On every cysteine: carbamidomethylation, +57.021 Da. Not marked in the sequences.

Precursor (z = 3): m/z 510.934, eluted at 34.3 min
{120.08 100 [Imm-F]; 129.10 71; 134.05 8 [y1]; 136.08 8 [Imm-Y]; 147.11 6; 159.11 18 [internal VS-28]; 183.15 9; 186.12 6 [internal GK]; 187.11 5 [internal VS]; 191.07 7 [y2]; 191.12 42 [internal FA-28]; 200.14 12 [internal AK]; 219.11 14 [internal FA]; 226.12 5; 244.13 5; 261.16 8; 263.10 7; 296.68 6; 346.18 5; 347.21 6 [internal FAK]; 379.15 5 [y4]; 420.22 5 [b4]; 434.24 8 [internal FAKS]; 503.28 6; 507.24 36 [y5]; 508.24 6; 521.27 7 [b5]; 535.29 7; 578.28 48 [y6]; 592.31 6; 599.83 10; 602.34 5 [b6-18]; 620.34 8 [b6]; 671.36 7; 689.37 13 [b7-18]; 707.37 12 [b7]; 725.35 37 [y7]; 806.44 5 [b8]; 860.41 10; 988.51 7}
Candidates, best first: {"AGKYTVSVFAKSTGD": "confident"}
Modifications: none; Elemental formula: C68H107N17O23; Theoretical neutral mass: 1529.7726 Da; Share of listed intensity explained: 70%; Organism: Homo sapiens; Measured neutral mass: 1529.780 Da; Stretches of unproven order: A1-Y4, S12-T13

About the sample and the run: Organism: Homo sapiens. For these spectra the fragmentation method was HCD.